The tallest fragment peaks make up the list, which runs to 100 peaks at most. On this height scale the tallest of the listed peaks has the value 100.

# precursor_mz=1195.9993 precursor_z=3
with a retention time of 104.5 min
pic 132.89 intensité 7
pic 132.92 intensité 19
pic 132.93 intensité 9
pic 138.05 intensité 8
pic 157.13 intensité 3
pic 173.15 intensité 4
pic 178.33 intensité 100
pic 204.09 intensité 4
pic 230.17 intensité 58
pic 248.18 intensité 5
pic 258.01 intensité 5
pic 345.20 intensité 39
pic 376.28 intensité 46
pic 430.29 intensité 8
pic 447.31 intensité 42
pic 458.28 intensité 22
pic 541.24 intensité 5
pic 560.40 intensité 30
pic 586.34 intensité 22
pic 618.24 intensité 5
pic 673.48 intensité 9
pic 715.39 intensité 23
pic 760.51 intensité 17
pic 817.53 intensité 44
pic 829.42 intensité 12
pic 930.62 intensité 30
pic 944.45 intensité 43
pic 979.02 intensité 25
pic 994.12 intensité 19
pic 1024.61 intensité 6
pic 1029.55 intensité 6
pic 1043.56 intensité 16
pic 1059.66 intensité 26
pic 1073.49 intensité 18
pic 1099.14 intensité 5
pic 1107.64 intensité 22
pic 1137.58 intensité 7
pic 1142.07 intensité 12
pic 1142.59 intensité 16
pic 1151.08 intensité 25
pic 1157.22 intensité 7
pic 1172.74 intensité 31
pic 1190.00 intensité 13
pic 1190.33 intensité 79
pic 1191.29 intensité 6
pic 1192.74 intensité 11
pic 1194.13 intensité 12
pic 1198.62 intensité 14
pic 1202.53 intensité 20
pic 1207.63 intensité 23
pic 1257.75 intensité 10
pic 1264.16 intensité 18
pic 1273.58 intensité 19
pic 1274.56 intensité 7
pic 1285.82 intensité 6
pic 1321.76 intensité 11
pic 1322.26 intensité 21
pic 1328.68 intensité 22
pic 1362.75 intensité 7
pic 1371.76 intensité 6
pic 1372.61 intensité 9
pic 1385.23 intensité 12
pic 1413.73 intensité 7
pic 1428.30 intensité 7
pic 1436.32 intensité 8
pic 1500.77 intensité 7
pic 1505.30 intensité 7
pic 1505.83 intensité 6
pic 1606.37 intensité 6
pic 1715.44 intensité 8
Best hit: [TMT6plex]-DIQENDEEAVQVK[TMT6plex]EQSILELGSLLAK[TMT6plex] (99%)
Molecular formula: C148[13C]12H268N35[15N]3O53
Theoretical neutral mass: 3584.9758 Da
Precursor mass error: +0.1 ppm
Bond coverage: 21 of 25
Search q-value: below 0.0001
Protein's organism: Homo sapiens
Stretches of unproven order: V10-V12, E14-S16
Ion assignments: y1 376.28 | y2 447.31 | y3 560.40 | y4 673.48 | y5 760.51 | y6 817.53 | y7 930.62 | y8 1059.66 | y9 1172.74 | y10 1285.82 | y14++ 994.12 | y17++ 1157.22 | y18++ 1192.74 | y20++ 1321.76 | y22++ 1436.32 | b1 345.20 | b2 458.28 | b3 586.34 | b4 715.39 | b5 829.42 | b6 944.45 | b7 1073.49 | b8 1202.53 | b9 1273.58 | b13++ 979.02 | b16++ 1151.08 | b17++ 1207.63 | b18++ 1264.16 | b19++ 1328.68 | b20++ 1385.23 | b21++ 1413.73 | b16-H2O++ 1142.07 | b16-NH3++ 1142.59 | b17-H2O++ 1198.62 | b23-NH3++ 1505.30 | a2 430.29 | precursor-H2O+++ 1190.00 | precursor-NH3+++ 1190.33 | cleaved tag 230.17 | y20++ iso1 1322.26

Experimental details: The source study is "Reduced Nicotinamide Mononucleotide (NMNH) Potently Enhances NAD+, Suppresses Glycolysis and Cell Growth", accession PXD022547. The sample was sourced from Homo sapiens. Experimental condition: material: cultured cells. Proteolysis was carried out with trypsin. Run on Orbitrap Fusion Lumos, fragmented with HCD.